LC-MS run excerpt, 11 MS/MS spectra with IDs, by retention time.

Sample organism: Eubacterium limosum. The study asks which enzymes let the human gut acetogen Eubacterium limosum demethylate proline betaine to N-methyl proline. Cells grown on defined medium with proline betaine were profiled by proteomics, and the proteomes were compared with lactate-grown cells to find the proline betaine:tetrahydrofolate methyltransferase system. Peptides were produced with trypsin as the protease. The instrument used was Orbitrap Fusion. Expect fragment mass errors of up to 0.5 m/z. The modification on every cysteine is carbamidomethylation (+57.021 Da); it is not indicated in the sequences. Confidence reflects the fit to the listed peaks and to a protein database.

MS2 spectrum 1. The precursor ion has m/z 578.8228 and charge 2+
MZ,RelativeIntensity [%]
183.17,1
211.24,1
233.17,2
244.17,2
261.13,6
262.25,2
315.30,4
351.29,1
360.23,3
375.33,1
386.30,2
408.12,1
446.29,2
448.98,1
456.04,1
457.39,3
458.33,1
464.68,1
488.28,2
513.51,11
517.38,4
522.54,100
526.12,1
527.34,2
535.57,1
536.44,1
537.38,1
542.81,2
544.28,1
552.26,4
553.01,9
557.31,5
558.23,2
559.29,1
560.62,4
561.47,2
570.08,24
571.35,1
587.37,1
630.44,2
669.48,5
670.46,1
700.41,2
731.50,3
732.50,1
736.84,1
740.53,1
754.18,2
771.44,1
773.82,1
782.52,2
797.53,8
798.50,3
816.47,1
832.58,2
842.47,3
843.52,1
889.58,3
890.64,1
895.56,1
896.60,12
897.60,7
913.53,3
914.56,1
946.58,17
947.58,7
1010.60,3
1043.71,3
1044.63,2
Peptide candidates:
- MEVGAVIAAAPK (confident, 99%)
Peak labels: y2 (244.17), b2 (261.13), y3 (315.30), b3 (360.23), y4 (386.30), y5 (457.39), y5 M+1 (458.33), y11(2+) (513.51), prec-18(2+) (570.08), y7 (669.48), y7 M+1 (670.46), b7 (700.41), y9 (797.53), y9 M+1 (798.50), b9 (842.47), b9 M+1 (843.52), y10 (896.60), y10 M+1 (897.60), b10 (913.53), b10 M+1 (914.56), b11 (1010.60)

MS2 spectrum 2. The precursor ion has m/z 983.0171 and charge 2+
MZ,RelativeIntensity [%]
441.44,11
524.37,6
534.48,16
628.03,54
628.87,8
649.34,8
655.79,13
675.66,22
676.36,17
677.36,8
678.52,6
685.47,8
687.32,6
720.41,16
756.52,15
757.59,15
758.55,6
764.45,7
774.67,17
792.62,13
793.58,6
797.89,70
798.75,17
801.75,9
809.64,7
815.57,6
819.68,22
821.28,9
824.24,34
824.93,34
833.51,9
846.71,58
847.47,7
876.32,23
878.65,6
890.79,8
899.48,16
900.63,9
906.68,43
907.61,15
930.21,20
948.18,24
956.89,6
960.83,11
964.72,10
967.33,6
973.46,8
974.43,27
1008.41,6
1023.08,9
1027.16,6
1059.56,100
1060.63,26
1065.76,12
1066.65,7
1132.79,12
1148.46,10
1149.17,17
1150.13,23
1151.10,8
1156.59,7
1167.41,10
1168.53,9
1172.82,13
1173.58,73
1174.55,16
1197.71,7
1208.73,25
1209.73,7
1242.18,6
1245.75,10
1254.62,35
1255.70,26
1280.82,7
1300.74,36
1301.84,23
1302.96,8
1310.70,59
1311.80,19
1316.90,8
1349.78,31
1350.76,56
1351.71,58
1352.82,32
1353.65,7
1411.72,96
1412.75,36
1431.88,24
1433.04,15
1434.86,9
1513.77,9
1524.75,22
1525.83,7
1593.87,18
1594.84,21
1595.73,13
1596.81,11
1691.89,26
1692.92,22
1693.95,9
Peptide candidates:
- TIILITHNPELADETER (confident, 99%)
Peak labels: b4 (441.44), y5 (649.34), y6 (720.41), a7 (764.45), b7 (792.62), b7 M+1 (793.58), y7-18 (815.57), y14(2+) (819.68), y7 (833.51), y15(2+) (876.32), a8 (878.65), b8 (906.68), b8 M+1 (907.61), y9 (1059.56), y9 M+1 (1060.63), b10 (1132.79), y10-17 (1156.59), y10 (1173.58), y10 M+1 (1174.55), b11 (1245.75), y11 (1310.70), y11 M+1 (1311.80), b12 (1316.90), y12 (1411.72), y12 M+1 (1412.75), b13 (1431.88), b13 M+1 (1433.04), y13 (1524.75), y13 M+1 (1525.83)

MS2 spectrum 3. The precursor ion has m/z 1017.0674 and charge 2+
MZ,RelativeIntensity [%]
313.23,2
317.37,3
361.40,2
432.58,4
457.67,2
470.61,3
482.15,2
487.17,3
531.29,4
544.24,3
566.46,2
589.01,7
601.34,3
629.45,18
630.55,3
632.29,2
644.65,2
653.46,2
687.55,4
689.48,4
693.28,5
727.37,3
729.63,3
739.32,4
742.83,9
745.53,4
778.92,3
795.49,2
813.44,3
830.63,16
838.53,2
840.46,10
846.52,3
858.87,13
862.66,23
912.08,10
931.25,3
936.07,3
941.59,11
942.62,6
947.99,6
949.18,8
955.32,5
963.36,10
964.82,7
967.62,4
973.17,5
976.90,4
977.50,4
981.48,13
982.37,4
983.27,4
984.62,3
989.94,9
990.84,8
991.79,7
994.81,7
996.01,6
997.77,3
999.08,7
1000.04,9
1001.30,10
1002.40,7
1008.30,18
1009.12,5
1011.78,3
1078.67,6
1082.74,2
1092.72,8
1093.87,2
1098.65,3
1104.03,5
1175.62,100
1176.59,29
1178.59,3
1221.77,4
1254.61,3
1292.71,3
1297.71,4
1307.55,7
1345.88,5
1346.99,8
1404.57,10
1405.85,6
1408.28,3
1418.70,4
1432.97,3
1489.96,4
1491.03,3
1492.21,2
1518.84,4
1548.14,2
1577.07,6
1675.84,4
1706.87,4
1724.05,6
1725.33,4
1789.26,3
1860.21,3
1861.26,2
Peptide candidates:
- LPVFSGSGLPHAQLAAQIAR (confident, 98%)
Peak labels: b5 (544.24), b6 (601.34), y6 (629.45), y6 M+1 (630.55), b8-18 (727.37), y7 (742.83), a9 (830.63), b9-18 (840.46), y17(2+) (862.66), y18(2+) (912.08), y9 (941.59), y9 M+1 (942.62), prec-18(2+) (1008.30), y10 (1078.67), b11 (1092.72), b11 M+1 (1093.87), y11 (1175.62), y11 M+1 (1176.59), y13 (1345.88), b14 (1404.57), y14 (1432.97), y15 (1489.96), y15 M+1 (1491.03), y16 (1577.07), y17-17 (1706.87), y17 (1724.05)

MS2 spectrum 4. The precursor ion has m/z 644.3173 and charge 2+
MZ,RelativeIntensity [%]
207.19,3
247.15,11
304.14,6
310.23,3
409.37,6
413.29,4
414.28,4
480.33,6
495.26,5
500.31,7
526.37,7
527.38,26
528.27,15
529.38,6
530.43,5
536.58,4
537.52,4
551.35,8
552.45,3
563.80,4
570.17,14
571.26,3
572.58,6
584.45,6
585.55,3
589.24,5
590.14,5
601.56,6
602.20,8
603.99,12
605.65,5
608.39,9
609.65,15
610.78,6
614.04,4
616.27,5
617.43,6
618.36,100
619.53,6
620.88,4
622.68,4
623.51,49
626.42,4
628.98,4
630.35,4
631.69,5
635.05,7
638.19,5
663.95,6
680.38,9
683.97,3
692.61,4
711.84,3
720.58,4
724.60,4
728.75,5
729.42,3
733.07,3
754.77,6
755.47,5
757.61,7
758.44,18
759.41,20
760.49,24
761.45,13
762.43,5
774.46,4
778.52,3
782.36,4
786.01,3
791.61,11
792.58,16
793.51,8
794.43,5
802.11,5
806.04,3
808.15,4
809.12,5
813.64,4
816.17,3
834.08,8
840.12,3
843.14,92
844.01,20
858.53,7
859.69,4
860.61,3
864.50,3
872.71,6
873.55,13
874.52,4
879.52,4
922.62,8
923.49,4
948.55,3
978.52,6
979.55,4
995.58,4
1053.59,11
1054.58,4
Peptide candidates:
- SFMEIEAAVYK (probable, 90%)
Peak labels: a2 (207.19), y2 (310.23), y3 (409.37), y4 (480.33), b4 (495.26), y9(2+) (527.38), y5 (551.35), y5 M+1 (552.45), b5 (608.39), y6 (680.38), b8 (879.52), y8 (922.62), y8 M+1 (923.49), b9 (978.52), b9 M+1 (979.55), y9 (1053.59), y9 M+1 (1054.58)

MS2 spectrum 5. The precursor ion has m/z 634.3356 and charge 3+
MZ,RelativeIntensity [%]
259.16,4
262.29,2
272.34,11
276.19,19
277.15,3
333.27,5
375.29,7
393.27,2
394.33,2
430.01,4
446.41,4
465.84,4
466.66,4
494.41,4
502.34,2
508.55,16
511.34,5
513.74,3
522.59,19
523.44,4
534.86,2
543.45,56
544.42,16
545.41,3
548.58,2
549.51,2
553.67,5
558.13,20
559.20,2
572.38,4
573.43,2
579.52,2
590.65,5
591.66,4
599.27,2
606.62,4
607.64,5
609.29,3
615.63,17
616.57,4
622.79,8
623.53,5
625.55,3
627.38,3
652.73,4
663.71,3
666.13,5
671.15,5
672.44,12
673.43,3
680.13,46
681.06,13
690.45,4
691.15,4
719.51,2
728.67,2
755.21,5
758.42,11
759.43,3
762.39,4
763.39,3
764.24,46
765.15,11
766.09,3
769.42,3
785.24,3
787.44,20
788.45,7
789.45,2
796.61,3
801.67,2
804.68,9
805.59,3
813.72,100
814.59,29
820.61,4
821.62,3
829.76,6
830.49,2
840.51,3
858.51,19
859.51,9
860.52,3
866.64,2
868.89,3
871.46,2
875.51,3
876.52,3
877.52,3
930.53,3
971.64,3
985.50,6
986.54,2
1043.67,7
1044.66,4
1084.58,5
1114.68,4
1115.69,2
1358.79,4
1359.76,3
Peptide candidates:
- FQVFLSHALADEPLASR (confident, 99%)
Peak labels: b2-17 (259.16), y2 (262.29), y5(2+) (272.34), b2 (276.19), y3 (333.27), b3 (375.29), y4 (446.41), b8(2+) (465.84), b9(2+) (522.59), y5 (543.45), y5 M+1 (544.42), b10(2+) (558.13), b11(2+) (615.63), y6 (672.44), y6 M+1 (673.43), b12(2+) (680.13), y13(2+) (690.45), y14(2+) (764.24), y7-18 (769.42), y7 (787.44), y7 M+1 (788.45), y15-18(2+) (804.68), y15(2+) (813.72), y8 (858.51), b8 (930.53), y9 (971.64), b9 (1043.67), b9 M+1 (1044.66), b10 (1114.68), b10 M+1 (1115.69), b12 (1358.79), b12 M+1 (1359.76)

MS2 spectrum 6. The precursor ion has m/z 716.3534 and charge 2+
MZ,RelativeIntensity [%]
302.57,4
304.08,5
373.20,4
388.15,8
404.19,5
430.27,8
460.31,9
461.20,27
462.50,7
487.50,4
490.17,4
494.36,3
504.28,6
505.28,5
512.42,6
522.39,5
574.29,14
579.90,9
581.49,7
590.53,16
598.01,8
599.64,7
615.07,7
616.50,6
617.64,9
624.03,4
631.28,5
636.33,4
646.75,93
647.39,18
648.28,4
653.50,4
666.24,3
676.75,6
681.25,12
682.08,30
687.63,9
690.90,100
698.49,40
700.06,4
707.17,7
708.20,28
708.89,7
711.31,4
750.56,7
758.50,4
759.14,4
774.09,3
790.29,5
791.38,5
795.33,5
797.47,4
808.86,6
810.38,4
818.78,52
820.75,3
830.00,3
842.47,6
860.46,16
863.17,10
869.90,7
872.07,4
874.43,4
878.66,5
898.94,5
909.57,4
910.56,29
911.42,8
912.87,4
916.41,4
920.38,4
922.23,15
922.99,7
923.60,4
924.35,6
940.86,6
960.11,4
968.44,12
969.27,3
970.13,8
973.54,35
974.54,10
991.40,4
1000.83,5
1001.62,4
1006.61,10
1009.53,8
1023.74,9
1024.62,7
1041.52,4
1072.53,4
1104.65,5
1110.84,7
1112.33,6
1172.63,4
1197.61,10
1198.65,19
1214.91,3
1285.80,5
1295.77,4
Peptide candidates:
- FSSSLDDYSGLLK (probable, 90%)
Peak labels: y4 (430.27), a5 (494.36), b5-18 (504.28), b5 (522.39), y11-18(2+) (590.53), y8 (910.56), y8 M+1 (911.42), y9-17 (1006.61), y9 (1023.74), b10-18 (1041.52), b11 (1172.63), y11 (1197.61), b12 (1285.80)

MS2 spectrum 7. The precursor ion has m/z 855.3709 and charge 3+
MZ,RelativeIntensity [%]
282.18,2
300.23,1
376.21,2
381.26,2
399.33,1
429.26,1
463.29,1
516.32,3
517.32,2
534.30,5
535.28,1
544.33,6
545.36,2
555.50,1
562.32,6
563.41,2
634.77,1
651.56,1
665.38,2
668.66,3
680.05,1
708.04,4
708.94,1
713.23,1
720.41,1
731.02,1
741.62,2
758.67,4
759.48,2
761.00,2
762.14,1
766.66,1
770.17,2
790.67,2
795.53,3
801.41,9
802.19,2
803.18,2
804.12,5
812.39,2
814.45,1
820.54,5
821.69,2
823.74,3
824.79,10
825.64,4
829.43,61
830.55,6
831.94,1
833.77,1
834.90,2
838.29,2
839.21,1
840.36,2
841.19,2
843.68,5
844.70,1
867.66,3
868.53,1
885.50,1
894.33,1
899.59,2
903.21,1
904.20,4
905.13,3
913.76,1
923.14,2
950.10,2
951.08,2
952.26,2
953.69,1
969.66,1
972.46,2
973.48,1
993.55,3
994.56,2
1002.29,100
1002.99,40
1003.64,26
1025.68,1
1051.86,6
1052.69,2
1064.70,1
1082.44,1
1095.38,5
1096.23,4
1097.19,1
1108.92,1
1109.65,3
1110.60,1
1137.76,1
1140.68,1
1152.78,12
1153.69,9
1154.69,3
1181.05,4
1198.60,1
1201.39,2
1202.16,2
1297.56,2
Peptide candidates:
- YPDSVPVFQAYGMHCFGCMAAR (confident, 99%)
Peak labels: b5-18 (544.33), b5-18 M+1 (545.36), b5 (562.32), b5 M+1 (563.41), y21(3+) (801.41), y7 (812.39), y8 (972.46), y8 M+1 (973.48), y17(2+) (1002.29), y20(2+) (1152.78)

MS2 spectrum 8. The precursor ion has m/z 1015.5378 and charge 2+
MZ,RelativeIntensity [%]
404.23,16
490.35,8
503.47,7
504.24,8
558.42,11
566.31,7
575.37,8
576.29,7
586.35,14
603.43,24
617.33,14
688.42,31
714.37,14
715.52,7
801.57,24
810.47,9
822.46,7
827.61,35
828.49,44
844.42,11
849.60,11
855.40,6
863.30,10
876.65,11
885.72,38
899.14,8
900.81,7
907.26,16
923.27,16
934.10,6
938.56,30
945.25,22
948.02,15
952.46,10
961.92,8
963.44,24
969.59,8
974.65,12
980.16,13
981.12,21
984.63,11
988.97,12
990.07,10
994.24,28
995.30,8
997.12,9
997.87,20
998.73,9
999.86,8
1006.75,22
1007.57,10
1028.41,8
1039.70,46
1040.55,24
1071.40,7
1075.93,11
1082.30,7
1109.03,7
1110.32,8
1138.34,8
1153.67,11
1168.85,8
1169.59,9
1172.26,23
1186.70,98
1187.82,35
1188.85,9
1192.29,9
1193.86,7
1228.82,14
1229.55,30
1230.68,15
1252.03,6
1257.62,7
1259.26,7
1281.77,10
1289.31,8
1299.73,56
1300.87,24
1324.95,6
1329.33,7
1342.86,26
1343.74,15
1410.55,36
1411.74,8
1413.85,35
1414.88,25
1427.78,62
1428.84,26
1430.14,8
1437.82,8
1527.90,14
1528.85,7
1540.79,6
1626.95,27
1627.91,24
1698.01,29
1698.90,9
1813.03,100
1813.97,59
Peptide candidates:
- FIDNIQIFTHLANVADAK (confident, 99%)
Peak labels: y4 (404.23), b4 (490.35), y5 (503.47), a5 (575.37), b5-17 (586.35), b5 (603.43), y6 (617.33), y7 (688.42), b6-17 or y13(2+) (714.37), y8 (801.57), b7-17 (827.61), b7 (844.42), b15(2+) (849.60), y16(2+) (885.72), b16(2+) (907.26), y9 (938.56), b8-17 (974.65), prec-18(2+) (1006.75), y10 (1039.70), y10 M+1 (1040.55), y11 (1186.70), y11 M+1 (1187.82), y12-18 (1281.77), y12 (1299.73), y12 M+1 (1300.87), b11 (1342.86), b11 M+1 (1343.74), b12 (1413.85), b12 M+1 (1414.88), y13 (1427.78), y13 M+1 (1428.84), b13 (1527.90), b13 M+1 (1528.85), y14 (1540.79), b14 (1626.95), b14 M+1 (1627.91), b15 (1698.01), b15 M+1 (1698.90), b16 (1813.03), b16 M+1 (1813.97)

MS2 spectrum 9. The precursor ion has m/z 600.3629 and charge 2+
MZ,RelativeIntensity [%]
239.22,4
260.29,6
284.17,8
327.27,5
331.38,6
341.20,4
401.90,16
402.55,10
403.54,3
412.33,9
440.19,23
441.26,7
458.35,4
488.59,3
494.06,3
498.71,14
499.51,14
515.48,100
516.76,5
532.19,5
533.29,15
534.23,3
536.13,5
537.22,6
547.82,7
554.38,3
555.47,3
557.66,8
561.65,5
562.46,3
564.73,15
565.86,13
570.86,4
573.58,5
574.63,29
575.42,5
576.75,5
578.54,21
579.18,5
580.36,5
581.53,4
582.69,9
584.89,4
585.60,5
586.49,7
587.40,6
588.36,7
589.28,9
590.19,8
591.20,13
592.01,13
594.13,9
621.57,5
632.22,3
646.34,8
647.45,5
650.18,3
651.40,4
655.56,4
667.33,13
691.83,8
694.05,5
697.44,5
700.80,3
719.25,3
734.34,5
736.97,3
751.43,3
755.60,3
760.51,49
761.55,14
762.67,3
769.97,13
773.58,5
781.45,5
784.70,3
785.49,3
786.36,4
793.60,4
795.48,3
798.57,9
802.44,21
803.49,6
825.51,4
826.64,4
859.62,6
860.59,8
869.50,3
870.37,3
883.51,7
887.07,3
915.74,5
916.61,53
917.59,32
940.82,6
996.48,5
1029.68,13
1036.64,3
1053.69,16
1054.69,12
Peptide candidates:
- GLLGVNIMAALK (confident, 99%)
Peak labels: y2 (260.29), b3 (284.17), y3 (331.38), b4 (341.20), y4 (402.55), y4 M+1 (403.54), a5 (412.33), b5 (440.19), b5 M+1 (441.26), y10(2+) or y5-18 (515.48), y5 (533.29), y5 M+1 (534.23), b6 (554.38), y6 (646.34), b7 (667.33), y7 (760.51), y7 M+1 (761.55), b8-17 (781.45), b8 (798.57), y8 (859.62), b9 (869.50), y9 (916.61), y9 M+1 (917.59), y10 (1029.68), b11-17 (1036.64), b11 (1053.69), b11 M+1 (1054.69)

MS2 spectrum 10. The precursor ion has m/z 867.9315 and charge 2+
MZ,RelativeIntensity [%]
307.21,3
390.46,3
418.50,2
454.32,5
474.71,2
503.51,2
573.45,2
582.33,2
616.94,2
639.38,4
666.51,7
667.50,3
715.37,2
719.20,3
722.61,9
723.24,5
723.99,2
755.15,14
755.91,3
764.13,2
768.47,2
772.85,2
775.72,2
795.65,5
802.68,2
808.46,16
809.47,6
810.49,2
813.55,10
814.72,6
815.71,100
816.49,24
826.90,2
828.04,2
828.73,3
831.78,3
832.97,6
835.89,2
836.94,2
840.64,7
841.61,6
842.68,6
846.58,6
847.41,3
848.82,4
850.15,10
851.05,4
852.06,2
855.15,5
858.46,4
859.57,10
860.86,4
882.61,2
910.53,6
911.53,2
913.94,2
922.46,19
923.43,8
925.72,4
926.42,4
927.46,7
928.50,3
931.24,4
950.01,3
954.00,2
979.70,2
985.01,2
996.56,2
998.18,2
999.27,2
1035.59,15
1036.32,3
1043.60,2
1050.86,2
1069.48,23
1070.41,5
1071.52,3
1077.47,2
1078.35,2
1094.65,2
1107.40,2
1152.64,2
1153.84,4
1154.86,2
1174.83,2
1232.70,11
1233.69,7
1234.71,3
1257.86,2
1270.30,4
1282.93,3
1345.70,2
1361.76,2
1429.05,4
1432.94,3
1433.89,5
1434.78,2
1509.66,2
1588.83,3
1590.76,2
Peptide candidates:
- IIYLYFNPEQFCK (confident, 99%)
Peak labels: y2 (307.21), b3 (390.46), y3 (454.32), b4 (503.51), y4 (582.33), y9(2+) (616.94), b5 (666.51), b5 M+1 (667.50), y11(2+) (755.15), y6 (808.46), y6 M+1 (809.47), b6 (813.55), b6 M+1 (814.72), b7-17 (910.53), b7-17 M+1 (911.53), y7 (922.46), y7 M+1 (923.43), y8 (1069.48), y8 M+1 (1070.41), y9 (1232.70), y9 M+1 (1233.69), b12 (1588.83)

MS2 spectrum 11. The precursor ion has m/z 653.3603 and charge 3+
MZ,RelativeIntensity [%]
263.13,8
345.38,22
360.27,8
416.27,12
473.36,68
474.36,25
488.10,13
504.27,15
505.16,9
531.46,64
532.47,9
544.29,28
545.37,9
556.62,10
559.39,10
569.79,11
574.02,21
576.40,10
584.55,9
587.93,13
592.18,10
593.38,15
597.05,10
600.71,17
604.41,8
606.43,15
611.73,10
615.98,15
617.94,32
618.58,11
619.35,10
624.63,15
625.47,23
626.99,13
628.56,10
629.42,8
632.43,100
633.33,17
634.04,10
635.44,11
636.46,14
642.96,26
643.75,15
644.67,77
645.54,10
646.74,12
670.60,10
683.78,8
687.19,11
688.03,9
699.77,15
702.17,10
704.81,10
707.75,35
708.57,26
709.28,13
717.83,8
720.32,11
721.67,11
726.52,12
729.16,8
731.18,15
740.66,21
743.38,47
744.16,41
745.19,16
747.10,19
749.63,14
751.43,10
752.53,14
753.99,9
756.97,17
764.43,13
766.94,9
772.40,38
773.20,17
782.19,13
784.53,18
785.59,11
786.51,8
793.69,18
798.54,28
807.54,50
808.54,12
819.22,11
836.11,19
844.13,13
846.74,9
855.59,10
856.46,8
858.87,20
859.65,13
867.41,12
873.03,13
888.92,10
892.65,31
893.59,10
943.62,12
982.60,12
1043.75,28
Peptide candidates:
- LEEFGGTGIGVIGALAGAGLR (probable, 90%)
Peak labels: y3 (345.38), y4 (416.27), y5 (473.36), y5 M+1 (474.36), y6 (544.29), y6 M+1 (545.37), b5 (576.40), y13(2+) (584.55), b13(2+) (615.98), b15(2+) (707.75), b16(2+) (743.38), b17(2+) (772.40), b18(2+) (807.54), b19(2+) (836.11), b20(2+) (892.65)